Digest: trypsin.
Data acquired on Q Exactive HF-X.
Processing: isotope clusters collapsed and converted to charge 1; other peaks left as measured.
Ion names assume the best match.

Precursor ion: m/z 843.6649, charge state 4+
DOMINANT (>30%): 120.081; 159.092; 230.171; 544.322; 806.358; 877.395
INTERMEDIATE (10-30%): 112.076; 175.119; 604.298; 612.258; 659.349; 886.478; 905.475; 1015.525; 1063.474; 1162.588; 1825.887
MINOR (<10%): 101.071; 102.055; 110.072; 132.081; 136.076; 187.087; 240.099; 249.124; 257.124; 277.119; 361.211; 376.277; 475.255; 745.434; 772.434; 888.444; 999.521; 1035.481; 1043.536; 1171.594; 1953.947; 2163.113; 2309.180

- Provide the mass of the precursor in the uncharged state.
  Neutral mass = 4 × (m/z − 1.00728) = 3370.630 Da.

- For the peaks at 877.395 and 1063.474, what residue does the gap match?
  Observed difference: 186.079. Matching residue: tryptophan (W). Residue mass: 186.079.

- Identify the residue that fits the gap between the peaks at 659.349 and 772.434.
  It works out to 113.085, which fits leucine or isoleucine (L/I) (residue mass 113.084).

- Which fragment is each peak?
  {"101.071": "imm(Q)", "102.055": "imm(E)", "120.081": "imm(F)", "159.092": "imm(W)", "175.119": "y1+", "230.171": "cleaved tag", "249.124": "internal FE-CO", "257.124": "internal QQ", "277.119": "internal FE", "361.211": "b1+", "475.255": "b2+", "544.322": "y4+", "604.298": "b3+", "659.349": "y5+", "772.434": "y6+", "806.358": "b5+", "877.395": "b6+", "886.478": "y7+", "1015.525": "y8+", "1035.481": "a7+", "1063.474": "b7+", "1162.588": "y9+", "1825.887": "b11+", "1953.947": "b12+", "2309.180": "y16+"}

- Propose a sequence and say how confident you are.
  1. [TMT6plex]-MNESDAWFEEK[TMT6plex]QQQFENLDQQLR (prob. 99%)

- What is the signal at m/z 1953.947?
  The peak at m/z 1953.947 is assigned to b12+, which represents the first 12 residues (MNESDAWFEEKQ), charge 1+.

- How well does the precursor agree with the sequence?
  Taking 843.6646 as the calculated m/z, the error equals +0.3 ppm.

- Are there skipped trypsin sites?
  1, C-terminal to K11.

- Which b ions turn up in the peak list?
  b1, b2, b3, b5, b6, b7, b11 and b12.